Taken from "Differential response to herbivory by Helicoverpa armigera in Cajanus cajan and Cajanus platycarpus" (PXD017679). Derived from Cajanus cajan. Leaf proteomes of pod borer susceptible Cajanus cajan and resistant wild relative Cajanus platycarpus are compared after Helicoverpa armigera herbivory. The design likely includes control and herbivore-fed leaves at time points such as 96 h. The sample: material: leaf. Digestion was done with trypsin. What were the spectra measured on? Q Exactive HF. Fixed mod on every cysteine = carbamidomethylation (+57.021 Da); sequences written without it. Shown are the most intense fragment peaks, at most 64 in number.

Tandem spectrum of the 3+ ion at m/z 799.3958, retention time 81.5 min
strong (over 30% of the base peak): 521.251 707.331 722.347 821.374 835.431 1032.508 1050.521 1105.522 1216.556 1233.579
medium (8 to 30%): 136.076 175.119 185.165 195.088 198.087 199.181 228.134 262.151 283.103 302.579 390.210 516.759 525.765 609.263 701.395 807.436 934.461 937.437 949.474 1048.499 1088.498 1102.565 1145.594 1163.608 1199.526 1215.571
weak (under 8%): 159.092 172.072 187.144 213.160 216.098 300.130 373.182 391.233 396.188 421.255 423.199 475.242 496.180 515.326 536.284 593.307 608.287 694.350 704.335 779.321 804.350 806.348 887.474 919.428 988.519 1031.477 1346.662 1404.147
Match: LLGHN[+0.9840]GEINTIQGNLNWMQSR
Confidence: firm, 98%
PTMs: deamidation on N5
Theoretical neutral mass: 2395.1703 Da
Mass error: -2.0 ppm
Intensity explained: 84%
Bonds covered: 17 of 20
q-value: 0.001
From protein: glutamate synthase (ferredoxin) (KK1_032080, A0A151RUY7)
Neutral mass: 2395.166 Da
What each peak is: 159.092 [W immonium], 172.072 [int GN], 175.119 [y1], 195.088 [int GH], 198.087 [int NT-H2O], 199.181 [a2], 216.098 [int NT], 228.134 [int IN], 262.151 [y2], 300.130 [int QGN], 373.182 [y3-NH3], 390.210 [y3], 421.255 [b4], 423.199 [int LGHN[+0.9840]], 475.242 [b9²⁺], 516.759 [b10-H2O²⁺], 521.251 [y4], 525.765 [b10²⁺], 536.284 [b5], 593.307 [b6], 608.287 [y10-H2O²⁺], 694.350 [a7], 704.335 [b7-H2O], 707.331 [y5], 722.347 [b7], 804.350 [y6-NH3], 807.436 [a8], 821.374 [y6], 835.431 [b8], 934.461 [y7], 949.474 [b9], 1031.477 [y8-NH3], 1032.508 [b10-H2O], 1048.499 [y8], 1050.521 [b10], 1088.498 [y9-NH3], 1105.522 [y9], 1145.594 [b11-H2O], 1163.608 [b11], 1215.571 [y10-H2O], 1216.556 [y10-NH3], 1233.579 [y10], 1346.662 [y11]